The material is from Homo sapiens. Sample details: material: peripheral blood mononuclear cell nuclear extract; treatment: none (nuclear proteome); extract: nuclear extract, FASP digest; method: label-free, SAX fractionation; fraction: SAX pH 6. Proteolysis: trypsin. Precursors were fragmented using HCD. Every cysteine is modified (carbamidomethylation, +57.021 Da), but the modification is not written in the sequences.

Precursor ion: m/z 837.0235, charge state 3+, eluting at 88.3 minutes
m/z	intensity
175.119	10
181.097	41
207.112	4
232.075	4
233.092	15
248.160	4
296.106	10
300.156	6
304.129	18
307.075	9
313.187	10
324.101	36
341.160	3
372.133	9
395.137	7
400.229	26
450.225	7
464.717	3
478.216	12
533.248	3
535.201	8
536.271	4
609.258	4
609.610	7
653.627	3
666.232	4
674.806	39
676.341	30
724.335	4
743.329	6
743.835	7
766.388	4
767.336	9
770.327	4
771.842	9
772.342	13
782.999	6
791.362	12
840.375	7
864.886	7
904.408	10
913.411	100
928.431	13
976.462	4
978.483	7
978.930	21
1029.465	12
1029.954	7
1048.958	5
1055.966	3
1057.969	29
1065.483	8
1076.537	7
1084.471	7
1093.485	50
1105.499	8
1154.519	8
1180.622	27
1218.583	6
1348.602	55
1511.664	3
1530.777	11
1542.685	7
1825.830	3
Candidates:
1) YCAGTMPWGHPGEHHDFEPQR [99%]
Elemental formula: C110H149N33O32S2 | Calculated monoisotopic mass: 2508.0488 Da | Explained intensity: 67% | Bonds covered: 15 of 20 | Order not fixed by the main ion series: Y1-C2, P11-E13, F17-E18, P19-Q20
Peak labels:
175.119	10	y1
181.097	41	?
207.112	4	?
232.075	4	internal-CA
233.092	15	?
248.160	4	?
296.106	10	a2
300.156	6	?
304.129	18	?
307.075	9	?
313.187	10	?
324.101	36	b2
341.160	3	internal-PWG
372.133	9	?
395.137	7	b3
400.229	26	y3
450.225	7	?
464.717	3	y7++
478.216	12	?
533.248	3	y8++
535.201	8	b5-H2O
536.271	4	?
609.258	4	?
609.610	7	?
653.627	3	?
666.232	4	b6-H2O
674.806	39	y11++
676.341	30	y5
724.335	4	?
743.329	6	y12++
743.835	7	y12++ isotope
766.388	4	?
767.336	9	?
770.327	4	?
771.842	9	y13++
772.342	13	y13++ isotope
782.999	6	?
791.362	12	y6
840.375	7	?
864.886	7	y14++
904.408	10	y15-H2O++
913.411	100	y15++
928.431	13	y7
976.462	4	?
978.483	7	?
978.930	21	y16++
1029.465	12	y17++
1029.954	7	?
1048.958	5	y18-H2O++
1055.966	3	?
1057.969	29	y18++
1065.483	8	y8
1076.537	7	?
1084.471	7	y19-H2O++
1093.485	50	y19++
1105.499	8	?
1154.519	8	?
1180.622	27	?
1218.583	6	?
1348.602	55	y11
1511.664	3	?
1530.777	11	?
1542.685	7	y13
1825.830	3	y15